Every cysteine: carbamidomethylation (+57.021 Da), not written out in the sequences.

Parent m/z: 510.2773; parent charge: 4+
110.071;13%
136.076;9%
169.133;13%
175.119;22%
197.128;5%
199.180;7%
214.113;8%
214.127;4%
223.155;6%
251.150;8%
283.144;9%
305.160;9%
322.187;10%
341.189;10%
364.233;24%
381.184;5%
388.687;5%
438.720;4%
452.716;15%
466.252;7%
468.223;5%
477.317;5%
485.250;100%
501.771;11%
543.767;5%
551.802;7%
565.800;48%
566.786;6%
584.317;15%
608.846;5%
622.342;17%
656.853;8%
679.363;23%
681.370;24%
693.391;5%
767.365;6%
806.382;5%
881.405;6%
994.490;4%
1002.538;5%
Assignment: unassigned
Neutral mass: 2037.080 Da

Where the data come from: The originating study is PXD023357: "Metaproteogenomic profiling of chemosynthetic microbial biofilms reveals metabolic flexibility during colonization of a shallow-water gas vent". The sample: organism: microbial mat metagenome (Epsilon- and Gammaproteobacteria); material: filamentous microbial biofilm; setting: shallow-water marine gas vent, about 3 m depth; extract: total protein, Laemmli buffer and urea, in-gel trypsin digest; method: label-free nanoLC-MS/MS, C18, Q Exactive HF, data-dependent acquisition. Proteolytic enzyme: trypsin.